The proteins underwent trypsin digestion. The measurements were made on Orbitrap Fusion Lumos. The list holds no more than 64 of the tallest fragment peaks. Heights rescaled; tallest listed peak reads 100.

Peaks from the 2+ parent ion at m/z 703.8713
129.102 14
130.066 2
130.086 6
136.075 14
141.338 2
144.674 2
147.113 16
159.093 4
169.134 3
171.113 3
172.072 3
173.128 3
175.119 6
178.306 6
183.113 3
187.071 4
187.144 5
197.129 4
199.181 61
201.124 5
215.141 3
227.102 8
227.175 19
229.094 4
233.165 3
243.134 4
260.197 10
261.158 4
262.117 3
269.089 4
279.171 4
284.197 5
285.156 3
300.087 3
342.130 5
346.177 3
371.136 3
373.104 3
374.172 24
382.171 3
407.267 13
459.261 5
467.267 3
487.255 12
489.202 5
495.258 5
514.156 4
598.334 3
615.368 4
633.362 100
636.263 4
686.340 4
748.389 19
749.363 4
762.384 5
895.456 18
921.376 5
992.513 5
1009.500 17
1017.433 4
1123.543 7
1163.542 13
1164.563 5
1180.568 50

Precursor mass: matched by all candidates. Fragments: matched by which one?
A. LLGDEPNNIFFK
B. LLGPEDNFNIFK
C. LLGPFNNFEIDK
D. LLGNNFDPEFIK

D
For the b and y ions, the match counts are 5 for A, 6 for B, 5 for C and 11 for D.

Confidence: 99%
Labelled peaks:
633.362 y(5)+
199.181 a(2)+
1180.568 y(10)+
374.172 internal PEF
748.389 y(6)+
227.175 b(2)+
895.456 y(7)+
1009.500 y(8)+
147.113 y(1)+
129.102 y(1)-H2O+
1163.542 y(10)-NH3+
407.267 y(3)+
487.255 internal PEFI
260.197 y(2)+
227.102 internal PE
1123.543 y(9)+
130.086 y(1)-NH3+
342.130 internal DPE
489.202 internal FDPE
284.197 b(3)+
495.258 b(5)-NH3+
261.158 internal FI
229.094 internal NN
233.165 internal FI-CO
172.072 internal GN
285.156 internal LGN
262.117 internal NF
171.113 internal LG